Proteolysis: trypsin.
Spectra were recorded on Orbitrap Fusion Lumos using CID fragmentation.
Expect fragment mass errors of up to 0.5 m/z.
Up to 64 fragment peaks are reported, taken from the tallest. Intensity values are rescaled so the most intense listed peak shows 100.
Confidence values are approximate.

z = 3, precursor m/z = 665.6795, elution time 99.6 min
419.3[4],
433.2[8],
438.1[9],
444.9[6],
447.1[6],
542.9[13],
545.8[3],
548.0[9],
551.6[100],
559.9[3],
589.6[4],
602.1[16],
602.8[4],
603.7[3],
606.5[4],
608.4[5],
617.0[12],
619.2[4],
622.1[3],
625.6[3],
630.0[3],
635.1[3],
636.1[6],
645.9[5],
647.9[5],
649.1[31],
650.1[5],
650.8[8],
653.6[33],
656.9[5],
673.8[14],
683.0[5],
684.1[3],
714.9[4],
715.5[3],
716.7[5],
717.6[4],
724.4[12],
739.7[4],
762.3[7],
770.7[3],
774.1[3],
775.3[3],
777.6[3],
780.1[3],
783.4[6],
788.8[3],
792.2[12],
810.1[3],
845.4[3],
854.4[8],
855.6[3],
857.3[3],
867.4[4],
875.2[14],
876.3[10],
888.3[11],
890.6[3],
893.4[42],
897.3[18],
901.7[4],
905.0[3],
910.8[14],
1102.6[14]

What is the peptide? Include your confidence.
ELHEIGLTPENLTEMIR
Match confidence: almost certain, 99%

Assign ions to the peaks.
438.1 → b8-18^2
447.1 → b8^2
548.0 → y4
551.6 → y9^2
602.1 → y10^2
622.1 → b5
649.1 → y5
650.1 → y5 13C
673.8 → b12^2
724.4 → b13^2
762.3 → y6
788.8 → b14^2
792.2 → b7
875.2 → b8-18
893.4 → b8
910.8 → b16^2
1102.6 → y9

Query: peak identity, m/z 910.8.
The peak at m/z 910.8 is assigned to b16^2, which represents the first 16 residues (ELHEIGLTPENLTEMI), charge 2+.

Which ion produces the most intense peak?
The peak at m/z 551.6 is assigned to y9^2, which represents the last 9 residues (PENLTEMIR), charge 2+.

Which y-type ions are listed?
y4, y5, y6, y9 and y10.